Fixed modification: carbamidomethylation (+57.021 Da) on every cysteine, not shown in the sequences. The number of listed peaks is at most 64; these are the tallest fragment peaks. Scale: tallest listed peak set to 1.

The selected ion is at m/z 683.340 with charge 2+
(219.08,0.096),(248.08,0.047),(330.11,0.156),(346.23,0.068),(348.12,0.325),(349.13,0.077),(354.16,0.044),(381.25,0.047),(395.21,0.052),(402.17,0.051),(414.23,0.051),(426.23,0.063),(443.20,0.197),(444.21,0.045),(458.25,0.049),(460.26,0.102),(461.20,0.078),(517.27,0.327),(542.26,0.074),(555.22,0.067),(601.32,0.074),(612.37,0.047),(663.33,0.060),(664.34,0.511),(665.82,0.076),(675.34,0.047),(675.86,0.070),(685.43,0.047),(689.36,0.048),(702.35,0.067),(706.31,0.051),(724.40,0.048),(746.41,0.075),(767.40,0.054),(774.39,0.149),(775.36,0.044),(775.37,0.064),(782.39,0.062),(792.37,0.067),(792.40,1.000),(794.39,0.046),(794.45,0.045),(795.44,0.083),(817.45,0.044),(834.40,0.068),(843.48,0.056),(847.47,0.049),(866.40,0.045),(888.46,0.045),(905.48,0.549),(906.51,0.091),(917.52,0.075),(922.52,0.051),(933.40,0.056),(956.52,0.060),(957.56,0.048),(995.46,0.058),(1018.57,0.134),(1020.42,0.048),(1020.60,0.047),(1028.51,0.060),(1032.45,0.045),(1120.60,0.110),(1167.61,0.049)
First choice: DMTILQFGN(+0.98)GIR (fairly confident)
Modifications: deamidation on N9 | Formula: C59H96N16O19S | Share of listed intensity explained: 55% | Protein match: Guanylate cyclase soluble subunit alpha-1 (GUCY1A1, Q02108) | Protein's organism: Homo sapiens | Measured neutral mass: 1364.665 Da | Residues the ladder does not order: D1-T3, N9-R12
Peaks accounted for: 460.26 (y4), 517.27 (y5 +G), 664.34 (y6 +F), 792.40 (y7 +Q), 905.48 (y8 +L), 1018.57 (y9 +I), 348.12 (b3 +DMT), 461.20 (b4 +I), 702.35 (b6 +LQ), 775.37 (y7-NH3), 888.46 (y8-NH3), 330.11 (b3-H2O), 443.20 (b4-H2O), 219.08 (a2)

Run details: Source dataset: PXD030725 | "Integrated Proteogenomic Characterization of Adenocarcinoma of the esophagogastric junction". Sample species: Homo sapiens. Recorded for this sample: material: esophagogastric junction tissue. Protein cleavage by trypsin. Instrument | autoflex.